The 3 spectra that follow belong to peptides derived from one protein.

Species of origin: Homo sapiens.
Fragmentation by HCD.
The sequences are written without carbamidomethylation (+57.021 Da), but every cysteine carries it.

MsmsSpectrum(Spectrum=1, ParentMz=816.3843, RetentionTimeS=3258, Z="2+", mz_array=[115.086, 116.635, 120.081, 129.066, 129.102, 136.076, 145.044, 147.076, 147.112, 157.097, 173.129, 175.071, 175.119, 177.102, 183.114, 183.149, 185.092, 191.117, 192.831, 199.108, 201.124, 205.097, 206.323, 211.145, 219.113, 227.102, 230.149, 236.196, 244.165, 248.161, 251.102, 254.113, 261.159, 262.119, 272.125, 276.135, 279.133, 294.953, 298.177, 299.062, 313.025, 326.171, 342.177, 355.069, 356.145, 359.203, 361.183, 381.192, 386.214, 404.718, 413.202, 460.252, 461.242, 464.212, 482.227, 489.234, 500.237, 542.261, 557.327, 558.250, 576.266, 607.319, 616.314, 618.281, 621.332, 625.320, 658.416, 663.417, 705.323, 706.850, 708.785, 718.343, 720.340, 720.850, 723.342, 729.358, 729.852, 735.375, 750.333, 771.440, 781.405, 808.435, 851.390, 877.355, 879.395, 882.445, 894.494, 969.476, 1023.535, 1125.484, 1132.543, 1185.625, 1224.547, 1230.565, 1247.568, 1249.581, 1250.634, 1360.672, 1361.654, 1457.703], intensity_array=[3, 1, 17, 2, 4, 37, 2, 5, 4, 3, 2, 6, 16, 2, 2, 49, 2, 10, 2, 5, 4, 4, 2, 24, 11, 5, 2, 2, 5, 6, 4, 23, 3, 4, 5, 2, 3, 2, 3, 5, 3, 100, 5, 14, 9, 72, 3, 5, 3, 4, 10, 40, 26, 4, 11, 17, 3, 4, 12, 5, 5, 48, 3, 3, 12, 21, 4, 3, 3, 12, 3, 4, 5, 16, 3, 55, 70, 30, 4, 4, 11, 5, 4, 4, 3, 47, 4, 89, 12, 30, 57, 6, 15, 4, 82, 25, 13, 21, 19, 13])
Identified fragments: 120.08 -> imm F, 136.08 -> imm Y, 147.08 -> a2, 157.10 -> int. SP-CO, 175.07 -> b2, 175.12 -> y1, 183.15 -> int. PL-CO, 185.09 -> int. SP, 199.11 -> int. TP, 211.15 -> int. PL, 251.10 -> int. YS, 254.11 -> b3-H2O, 272.13 -> b3, 276.14 -> int. FQ, 298.18 -> int. SPL, 326.17 -> int. PLD, 342.18 -> y3-NH3, 359.20 -> y3, 413.20 -> int. SPLD, 460.25 -> y4, 482.23 -> b5-H2O, 489.23 -> int. PLDY, 500.24 -> b5, 576.27 -> int. PLDYS, 607.32 -> y5, 718.34 -> y6-NH3, 720.85 -> y12-NH3 2+, 729.36 -> y12 2+, 735.38 -> y6, 750.33 -> b7, 879.40 -> b8-H2O, 882.45 -> y7, 969.48 -> y8, 1132.54 -> y9, 1247.57 -> y10, 1457.70 -> y12
Hits:
* SSPLDYSFQFTPSR (0.99)

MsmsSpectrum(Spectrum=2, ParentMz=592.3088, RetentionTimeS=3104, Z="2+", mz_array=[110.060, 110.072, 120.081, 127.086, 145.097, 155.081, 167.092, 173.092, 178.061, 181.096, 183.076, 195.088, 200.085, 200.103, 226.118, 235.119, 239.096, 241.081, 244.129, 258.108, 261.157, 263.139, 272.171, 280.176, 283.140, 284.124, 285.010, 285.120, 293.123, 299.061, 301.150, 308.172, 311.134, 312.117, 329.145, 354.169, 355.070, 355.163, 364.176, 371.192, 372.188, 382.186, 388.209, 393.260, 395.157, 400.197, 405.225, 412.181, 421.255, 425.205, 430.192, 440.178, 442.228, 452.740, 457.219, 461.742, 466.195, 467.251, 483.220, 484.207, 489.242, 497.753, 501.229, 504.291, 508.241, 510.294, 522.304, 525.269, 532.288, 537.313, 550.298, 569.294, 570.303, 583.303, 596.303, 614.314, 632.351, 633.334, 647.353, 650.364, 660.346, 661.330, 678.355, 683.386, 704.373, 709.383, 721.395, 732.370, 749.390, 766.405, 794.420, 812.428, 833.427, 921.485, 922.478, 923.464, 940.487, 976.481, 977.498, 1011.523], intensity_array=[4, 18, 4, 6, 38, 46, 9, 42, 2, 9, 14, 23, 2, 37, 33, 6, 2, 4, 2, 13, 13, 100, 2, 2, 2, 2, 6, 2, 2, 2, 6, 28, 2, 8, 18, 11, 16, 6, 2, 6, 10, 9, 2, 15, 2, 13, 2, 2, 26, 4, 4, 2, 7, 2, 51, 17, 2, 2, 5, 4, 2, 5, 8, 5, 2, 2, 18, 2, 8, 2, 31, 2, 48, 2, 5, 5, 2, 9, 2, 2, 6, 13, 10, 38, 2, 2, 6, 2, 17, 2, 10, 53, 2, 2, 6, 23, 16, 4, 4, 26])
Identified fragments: 110.07 -> imm H, 120.08 -> imm F, 145.10 -> a2, 155.08 -> b2-H2O, 167.09 -> int. GH-CO, 173.09 -> b2, 195.09 -> int. GH, 200.10 -> int. AQ, 226.12 -> b3-H2O, 235.12 -> int. HP, 244.13 -> b3, 258.11 -> int. QE, 263.14 -> y2, 283.14 -> int. TAQ-H2O, 301.15 -> int. TAQ, 308.17 -> int. LGH, 311.13 -> int. AQE-H2O, 329.15 -> int. AQE, 355.16 -> b4-NH3, 371.19 -> int. QEL, 372.19 -> b4, 382.19 -> y3-H2O, 400.20 -> y3, 405.23 -> int. LGHP, 421.26 -> int. LLGH, 430.19 -> int. TAQE, 442.23 -> int. AQEL, 457.22 -> y4, 461.74 -> y8-H2O 2+, 483.22 -> b5-H2O, 484.21 -> b5-NH3, 497.75 -> y9-NH3 2+, 501.23 -> b5, 570.30 -> y5, 583.30 -> p-H2O 2+, 596.30 -> b6-H2O, 614.31 -> b6, 683.39 -> y6, 709.38 -> b7-H2O, 766.41 -> b8-H2O, 794.42 -> y7-H2O, 812.43 -> y7, 921.49 -> b9, 922.48 -> y8-H2O, 923.46 -> y8-NH3, 940.49 -> y8, 1011.52 -> y9
Hits:
* ATAQELLGHPF (0.99)

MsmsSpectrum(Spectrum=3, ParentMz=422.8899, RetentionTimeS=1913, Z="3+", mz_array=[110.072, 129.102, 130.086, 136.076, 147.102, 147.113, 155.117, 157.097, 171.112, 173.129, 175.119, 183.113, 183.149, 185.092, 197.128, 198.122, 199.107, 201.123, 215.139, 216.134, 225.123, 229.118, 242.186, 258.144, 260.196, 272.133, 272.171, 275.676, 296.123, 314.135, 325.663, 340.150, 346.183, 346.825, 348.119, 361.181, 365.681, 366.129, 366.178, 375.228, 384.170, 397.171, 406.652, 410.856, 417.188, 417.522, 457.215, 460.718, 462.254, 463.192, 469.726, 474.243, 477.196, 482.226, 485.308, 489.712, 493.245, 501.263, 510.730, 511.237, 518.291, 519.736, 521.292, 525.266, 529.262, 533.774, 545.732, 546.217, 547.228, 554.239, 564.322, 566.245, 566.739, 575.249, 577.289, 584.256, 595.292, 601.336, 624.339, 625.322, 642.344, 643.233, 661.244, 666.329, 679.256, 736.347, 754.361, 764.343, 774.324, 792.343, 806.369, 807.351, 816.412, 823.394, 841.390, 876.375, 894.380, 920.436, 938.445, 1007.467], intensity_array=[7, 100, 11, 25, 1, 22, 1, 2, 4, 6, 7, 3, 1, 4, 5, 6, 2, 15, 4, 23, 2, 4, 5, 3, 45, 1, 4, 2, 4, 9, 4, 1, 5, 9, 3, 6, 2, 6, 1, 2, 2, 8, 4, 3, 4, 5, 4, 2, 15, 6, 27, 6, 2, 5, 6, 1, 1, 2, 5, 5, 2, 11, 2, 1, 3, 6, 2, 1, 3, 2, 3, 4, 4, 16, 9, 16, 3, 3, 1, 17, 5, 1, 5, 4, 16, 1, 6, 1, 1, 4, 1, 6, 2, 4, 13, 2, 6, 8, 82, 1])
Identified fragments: 129.10 -> y1-H2O, 130.09 -> y1-NH3, 136.08 -> imm Y, 147.11 -> y1, 157.10 -> int. PS-CO, 173.13 -> a2, 183.11 -> b2-H2O, 185.09 -> int. PS, 198.12 -> int. SK-H2O, 201.12 -> b2, 216.13 -> int. SK, 229.12 -> int. DL, 242.19 -> y2-H2O, 260.20 -> y2, 296.12 -> int. PSE-H2O, 314.14 -> int. PSE, 348.12 -> int. YSD-H2O, 366.13 -> int. YSD, 460.72 -> y8-H2O 2+, 462.25 -> y4, 469.73 -> y8 2+, 477.20 -> int. PSEY, 525.27 -> y9-NH3 2+, 533.77 -> y9 2+, 577.29 -> y10 2+, 624.34 -> b6-H2O, 625.32 -> y5, 642.34 -> b6, 679.26 -> int. PSEYSD, 736.35 -> y6-H2O, 754.36 -> y6, 841.39 -> y7, 920.44 -> y8-H2O, 938.45 -> y8, 1007.47 -> b9
Hits:
* LSKPSEYSDLK (0.99)

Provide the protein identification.
Serine/threonine-protein kinase PAK 5 (PAK5, Q9P286).

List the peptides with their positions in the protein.
LSKPSEYSDLK (206-216), SSPLDYSFQFTPSR (225-238), ATAQELLGHPF (689-699).

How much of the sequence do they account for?
5% of the sequence (36 out of 719 residues).